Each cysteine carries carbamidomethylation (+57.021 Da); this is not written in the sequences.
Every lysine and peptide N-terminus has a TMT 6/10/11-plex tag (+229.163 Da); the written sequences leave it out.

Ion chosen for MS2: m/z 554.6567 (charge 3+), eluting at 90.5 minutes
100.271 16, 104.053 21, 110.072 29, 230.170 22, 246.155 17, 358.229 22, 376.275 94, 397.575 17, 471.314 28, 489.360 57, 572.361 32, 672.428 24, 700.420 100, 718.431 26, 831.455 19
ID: GALTQMINDLK
Certainty: 99%
Calculated mass: 1660.9588 Da | Protein match: Microtubule-associated protein RP/EB family member 1 (mapre1a, B0S585) | Location: 200-210 | Measured neutral mass: 1660.948 Da | Order not shown by the fragments: G1-A2, N8-D9
Interpreted peaks:
100.271 16 ?, 104.053 21 immonium M, 110.072 29 ?, 230.170 22 cleaved tag, 246.155 17 ?, 358.229 22 b2, 376.275 94 y1, 397.575 17 ?, 471.314 28 b3, 489.360 57 y2, 572.361 32 b4, 672.428 24 a5, 700.420 100 b5, 718.431 26 y4, 831.455 19 b6

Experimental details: organism=Danio rerio. Sample conditions: material: testis; time: 21 days exposure. Peptides were generated by digestion with trypsin. Spectrometer: Q Exactive.